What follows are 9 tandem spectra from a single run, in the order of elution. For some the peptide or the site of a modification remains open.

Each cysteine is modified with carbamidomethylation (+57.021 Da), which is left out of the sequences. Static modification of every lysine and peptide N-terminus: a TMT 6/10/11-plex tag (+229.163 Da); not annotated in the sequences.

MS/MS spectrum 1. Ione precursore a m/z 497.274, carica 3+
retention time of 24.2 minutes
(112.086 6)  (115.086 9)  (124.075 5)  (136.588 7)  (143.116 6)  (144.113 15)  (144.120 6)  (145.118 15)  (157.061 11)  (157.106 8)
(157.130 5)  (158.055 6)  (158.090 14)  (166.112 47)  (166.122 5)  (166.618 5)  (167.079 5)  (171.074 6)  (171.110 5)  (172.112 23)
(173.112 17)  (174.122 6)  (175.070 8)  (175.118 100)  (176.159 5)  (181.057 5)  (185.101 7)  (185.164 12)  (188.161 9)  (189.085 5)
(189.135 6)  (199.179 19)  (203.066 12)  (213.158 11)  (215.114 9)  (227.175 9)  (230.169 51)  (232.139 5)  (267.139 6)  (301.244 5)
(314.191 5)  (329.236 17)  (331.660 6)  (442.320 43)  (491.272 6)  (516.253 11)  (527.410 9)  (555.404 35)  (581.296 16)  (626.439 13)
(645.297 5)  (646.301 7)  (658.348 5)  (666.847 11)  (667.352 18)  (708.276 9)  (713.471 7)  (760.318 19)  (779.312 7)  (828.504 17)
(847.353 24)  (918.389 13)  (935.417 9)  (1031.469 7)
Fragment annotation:
175.118 y1
166.112 y2²⁺
267.139 y4²⁺
331.660 y5²⁺
935.417 y8
581.296 y10²⁺
329.236 b1
442.320 b2
555.404 b3
626.439 b4
713.471 b5
828.504 b6
658.348 b10²⁺
157.106 y1-H2O
158.090 y1-NH3
314.191 y2-NH3
215.114 y3-NH3²⁺
516.253 y4-NH3
645.297 y5-NH3
760.318 y6-NH3
847.353 y7-NH3
918.389 y8-NH3
1031.469 y9-NH3
301.244 a1
527.410 a3
491.272 precursor-H2O³⁺
175.070 internal SD-CO
199.179 internal LL-CO
203.066 internal SD
227.175 internal LL
112.086 imm. R-NH3
230.169 tag ion
Candidate sequences:
1. VLLASDESDRR 99%
Modifications: only the fixed ones
Formula: C59[13C]4H109N18[15N]O22

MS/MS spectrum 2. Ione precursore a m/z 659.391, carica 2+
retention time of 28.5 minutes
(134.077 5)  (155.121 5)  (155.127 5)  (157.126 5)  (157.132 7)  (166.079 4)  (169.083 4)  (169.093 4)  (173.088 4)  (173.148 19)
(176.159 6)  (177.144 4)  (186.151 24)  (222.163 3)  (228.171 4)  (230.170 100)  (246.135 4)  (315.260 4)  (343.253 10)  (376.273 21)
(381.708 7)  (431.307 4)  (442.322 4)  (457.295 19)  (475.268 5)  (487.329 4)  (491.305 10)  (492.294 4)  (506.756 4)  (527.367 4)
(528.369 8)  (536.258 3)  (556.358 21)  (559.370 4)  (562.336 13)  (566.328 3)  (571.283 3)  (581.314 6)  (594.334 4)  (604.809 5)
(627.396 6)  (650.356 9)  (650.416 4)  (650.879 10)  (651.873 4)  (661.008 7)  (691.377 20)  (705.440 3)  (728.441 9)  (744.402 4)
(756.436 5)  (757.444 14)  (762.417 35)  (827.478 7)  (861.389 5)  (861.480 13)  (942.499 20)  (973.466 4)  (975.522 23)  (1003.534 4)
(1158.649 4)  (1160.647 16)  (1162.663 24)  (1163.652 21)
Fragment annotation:
376.273 y1
491.305 y2
691.377 y4
762.417 y5
381.708 y5²⁺
861.480 y6
975.522 y7
343.253 b1
457.295 b2
556.358 b3
627.396 b4
827.478 b6
942.499 b7
744.402 y5-H2O
315.260 a1
528.369 a3
650.879 precursor-NH3²⁺
230.170 tag ion
Candidate sequences:
1. LNVAAEDK 85%
2. LNVAEADK 15%
These differ by one swap of neighbours.
Modifications: only the fixed ones
Formula: C52[13C]8H102N12[15N]2O18

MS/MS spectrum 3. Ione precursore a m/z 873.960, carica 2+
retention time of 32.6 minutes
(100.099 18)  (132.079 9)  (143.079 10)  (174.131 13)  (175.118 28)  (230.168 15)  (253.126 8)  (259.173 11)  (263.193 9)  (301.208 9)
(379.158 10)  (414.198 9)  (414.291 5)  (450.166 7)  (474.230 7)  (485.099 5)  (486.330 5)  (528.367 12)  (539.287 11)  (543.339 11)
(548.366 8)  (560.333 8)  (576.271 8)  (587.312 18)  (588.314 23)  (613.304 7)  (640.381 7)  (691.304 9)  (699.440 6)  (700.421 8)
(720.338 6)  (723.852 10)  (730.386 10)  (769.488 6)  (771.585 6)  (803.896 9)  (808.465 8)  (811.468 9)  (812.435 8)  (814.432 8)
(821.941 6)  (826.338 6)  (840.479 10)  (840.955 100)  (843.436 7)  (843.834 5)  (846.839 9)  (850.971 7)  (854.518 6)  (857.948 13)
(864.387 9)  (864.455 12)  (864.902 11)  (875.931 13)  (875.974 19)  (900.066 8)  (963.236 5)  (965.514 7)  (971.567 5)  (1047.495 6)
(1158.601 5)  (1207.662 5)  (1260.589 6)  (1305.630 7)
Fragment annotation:
175.118 y1
474.230 y4
587.312 y5
1260.589 y11
301.208 b1
414.291 b2
700.421 b5
1158.601 b9
840.955 precursor-CH4SO²⁺
864.455 precursor-NH3²⁺
230.168 tag ion
588.314 y5 iso1
Candidate sequences:
1. AIANTPM[+15.9949]VDLPSDR picked at isotope +2 85%
Modifications: oxidation on M7
Formula: C71[13C]4H126N19[15N]O25S

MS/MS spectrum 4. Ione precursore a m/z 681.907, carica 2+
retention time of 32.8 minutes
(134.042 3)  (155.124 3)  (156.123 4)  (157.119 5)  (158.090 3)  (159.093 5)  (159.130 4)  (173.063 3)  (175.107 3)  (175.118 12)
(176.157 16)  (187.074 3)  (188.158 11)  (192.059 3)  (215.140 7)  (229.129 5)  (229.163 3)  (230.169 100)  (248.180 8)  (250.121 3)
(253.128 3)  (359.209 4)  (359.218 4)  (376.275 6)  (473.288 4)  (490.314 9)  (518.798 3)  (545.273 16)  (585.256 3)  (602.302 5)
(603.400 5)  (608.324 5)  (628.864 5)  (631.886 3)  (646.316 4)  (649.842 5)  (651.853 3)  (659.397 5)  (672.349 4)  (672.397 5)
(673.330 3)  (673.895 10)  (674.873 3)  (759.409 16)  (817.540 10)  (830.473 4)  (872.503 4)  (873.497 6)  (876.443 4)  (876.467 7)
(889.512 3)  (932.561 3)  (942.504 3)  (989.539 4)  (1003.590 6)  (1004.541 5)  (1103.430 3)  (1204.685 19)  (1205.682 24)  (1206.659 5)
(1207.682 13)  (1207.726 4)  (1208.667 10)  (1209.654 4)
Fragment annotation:
376.275 y1
603.400 y3
817.540 y5
932.561 y6
545.273 b3
646.316 b4
759.409 b5
672.397 precursor-H2O²⁺
230.169 tag ion
Candidate sequences:
1. AEDTINIK picked at isotope +1 50%
2. AEDTIINK picked at isotope +1 15%
These differ by one swap of neighbours.

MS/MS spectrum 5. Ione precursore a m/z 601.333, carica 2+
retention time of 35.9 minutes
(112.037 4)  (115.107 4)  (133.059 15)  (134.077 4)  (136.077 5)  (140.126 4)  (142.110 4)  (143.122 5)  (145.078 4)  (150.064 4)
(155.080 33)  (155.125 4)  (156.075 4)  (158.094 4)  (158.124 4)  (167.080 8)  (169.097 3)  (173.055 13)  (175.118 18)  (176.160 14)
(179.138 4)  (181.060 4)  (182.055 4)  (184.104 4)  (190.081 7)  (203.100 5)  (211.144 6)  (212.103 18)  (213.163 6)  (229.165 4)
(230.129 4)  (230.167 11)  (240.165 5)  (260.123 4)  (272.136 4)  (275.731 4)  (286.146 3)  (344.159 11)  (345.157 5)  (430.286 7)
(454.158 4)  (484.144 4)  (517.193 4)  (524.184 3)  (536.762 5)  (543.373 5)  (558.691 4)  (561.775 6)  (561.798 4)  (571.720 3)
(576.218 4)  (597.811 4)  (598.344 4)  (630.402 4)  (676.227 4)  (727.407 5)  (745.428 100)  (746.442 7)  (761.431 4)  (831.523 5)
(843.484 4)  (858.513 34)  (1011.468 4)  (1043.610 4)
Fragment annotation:
133.059 y1
190.081 y2
344.159 y4
430.286 b2
543.373 b3
630.402 b4
745.428 b5
858.513 b6
173.055 y2-NH3
727.407 b5-H2O
212.103 internal PGG
Candidate sequences:
1. TVISDIPGGN 99%
Modifications: only the fixed ones
Formula: C49[13C]4H89N12[15N]O18

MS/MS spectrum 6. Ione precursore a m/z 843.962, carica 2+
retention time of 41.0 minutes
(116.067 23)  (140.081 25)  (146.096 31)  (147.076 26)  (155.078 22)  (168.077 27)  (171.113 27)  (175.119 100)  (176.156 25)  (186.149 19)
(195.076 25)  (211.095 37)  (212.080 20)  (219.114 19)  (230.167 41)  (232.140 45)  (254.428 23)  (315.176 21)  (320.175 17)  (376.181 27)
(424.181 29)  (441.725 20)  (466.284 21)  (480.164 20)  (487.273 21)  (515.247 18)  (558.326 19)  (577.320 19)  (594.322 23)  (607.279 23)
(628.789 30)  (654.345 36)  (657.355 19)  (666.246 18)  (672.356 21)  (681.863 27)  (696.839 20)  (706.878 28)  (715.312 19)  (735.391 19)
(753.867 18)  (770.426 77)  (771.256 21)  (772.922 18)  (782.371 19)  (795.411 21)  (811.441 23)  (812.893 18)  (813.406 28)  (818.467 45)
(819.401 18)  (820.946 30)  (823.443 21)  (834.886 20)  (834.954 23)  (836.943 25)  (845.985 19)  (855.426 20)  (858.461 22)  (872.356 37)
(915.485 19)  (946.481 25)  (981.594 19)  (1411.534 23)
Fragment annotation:
175.119 y1
858.461 y8
915.485 y9
770.426 b4
558.326 y5-NH3
466.284 a2
Candidate sequences:
1. TYYLGGPETLSVR picked at isotope +2 60%

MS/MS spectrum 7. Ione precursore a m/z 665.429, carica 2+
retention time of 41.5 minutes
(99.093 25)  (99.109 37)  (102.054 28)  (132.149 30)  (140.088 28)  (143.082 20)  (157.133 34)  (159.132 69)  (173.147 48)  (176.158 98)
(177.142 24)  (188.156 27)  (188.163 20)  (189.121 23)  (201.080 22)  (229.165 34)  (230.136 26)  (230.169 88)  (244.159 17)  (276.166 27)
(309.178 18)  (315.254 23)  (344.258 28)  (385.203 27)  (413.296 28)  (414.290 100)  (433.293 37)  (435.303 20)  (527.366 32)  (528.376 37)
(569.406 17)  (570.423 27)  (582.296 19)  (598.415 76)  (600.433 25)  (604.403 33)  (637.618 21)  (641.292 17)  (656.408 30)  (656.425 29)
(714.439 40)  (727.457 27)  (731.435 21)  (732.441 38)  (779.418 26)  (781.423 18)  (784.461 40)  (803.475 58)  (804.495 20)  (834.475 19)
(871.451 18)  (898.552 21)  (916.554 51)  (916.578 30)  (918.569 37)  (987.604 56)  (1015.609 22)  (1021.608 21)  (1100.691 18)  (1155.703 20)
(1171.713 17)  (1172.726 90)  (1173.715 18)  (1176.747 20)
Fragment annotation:
433.293 y2
732.441 y5
803.475 y6
916.578 y7
987.604 y8
414.290 b2
527.366 b3
598.415 b4
727.457 b5
714.439 y5-H2O
898.552 y7-H2O
315.254 a1
656.425 precursor-H2O²⁺
102.054 imm. E
230.169 tag ion
Candidate sequences:
1. IALAEGLGK 99%
Modifications: only the fixed ones
Formula: C55[13C]8H110N12[15N]2O16

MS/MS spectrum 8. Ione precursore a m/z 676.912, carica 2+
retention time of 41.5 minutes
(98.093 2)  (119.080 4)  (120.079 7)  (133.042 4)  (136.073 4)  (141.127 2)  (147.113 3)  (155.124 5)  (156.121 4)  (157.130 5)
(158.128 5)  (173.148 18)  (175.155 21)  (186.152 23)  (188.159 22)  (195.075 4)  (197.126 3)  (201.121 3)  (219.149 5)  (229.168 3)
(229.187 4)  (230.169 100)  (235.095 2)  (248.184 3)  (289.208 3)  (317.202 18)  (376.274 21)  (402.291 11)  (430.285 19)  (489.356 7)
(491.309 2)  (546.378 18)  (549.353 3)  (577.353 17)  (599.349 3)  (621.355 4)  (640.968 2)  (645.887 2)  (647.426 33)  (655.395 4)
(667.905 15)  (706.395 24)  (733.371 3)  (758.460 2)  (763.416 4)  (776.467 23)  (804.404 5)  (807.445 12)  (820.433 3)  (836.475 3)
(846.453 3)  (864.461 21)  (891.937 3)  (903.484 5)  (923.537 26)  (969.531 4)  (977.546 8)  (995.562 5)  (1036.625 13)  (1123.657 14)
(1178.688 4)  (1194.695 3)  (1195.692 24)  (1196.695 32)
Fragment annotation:
376.274 y1
489.356 y2
546.378 y3
647.426 y4
776.467 y5
923.537 y6
1036.625 y7
317.202 b1
430.285 b2
577.353 b3
706.395 b4
807.445 b5
864.461 b6
977.546 b7
758.460 y5-H2O
846.453 b6-H2O
289.208 a1
402.291 a2
549.353 a3
667.905 precursor-H2O²⁺
120.079 imm. F
230.169 tag ion
Candidate sequences:
1. SIFETGIK 99%
Modifications: only the fixed ones
Formula: C57[13C]8H107N11[15N]2O17

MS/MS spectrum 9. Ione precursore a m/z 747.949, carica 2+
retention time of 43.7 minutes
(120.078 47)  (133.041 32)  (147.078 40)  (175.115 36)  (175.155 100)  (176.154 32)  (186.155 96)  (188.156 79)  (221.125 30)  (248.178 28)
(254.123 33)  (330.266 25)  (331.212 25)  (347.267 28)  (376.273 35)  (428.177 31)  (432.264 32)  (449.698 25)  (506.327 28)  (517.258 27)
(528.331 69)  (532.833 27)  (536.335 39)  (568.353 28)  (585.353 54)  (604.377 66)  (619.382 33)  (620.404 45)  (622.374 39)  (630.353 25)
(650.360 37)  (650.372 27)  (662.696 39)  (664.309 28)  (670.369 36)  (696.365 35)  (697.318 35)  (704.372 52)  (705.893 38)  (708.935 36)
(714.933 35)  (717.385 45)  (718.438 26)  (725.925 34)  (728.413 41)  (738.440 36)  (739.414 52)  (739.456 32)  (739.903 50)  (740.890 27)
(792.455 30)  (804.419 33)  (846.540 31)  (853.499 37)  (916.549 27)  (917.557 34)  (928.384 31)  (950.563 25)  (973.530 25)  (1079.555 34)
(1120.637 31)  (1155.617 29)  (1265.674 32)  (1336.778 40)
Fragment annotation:
376.273 y1
604.377 y3
916.549 y6
331.212 b1
432.264 b2
650.372 b4
973.530 b7-NH3
622.374 a4
120.078 imm. F
Candidate sequences:
1. TTFAQLVEK 65%

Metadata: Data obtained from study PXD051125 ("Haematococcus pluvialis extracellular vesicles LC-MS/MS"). The study profiles the proteins of extracellular vesicles isolated from the culture medium of the microalga Haematococcus pluvialis at three growth stages (green vegetative motile, green nonmotile, red nonmotile cyst), grown under high light and sodium acetate stress. Two biological replicates per stage were TMT-labelled, pooled, and fractionated by HPLC before LC-MS/MS. Sample conditions: organism: Haematococcus pluvialis; material: extracellular vesicles from culture medium; treatment: high light (350 µmol/m2/s) and sodium acetate (45 mM) stress; extract: exosome protein extraction kit, tryptic peptides; method: TMT labelling, HPLC fractionation, LC-MS/MS. Digest: trypsin.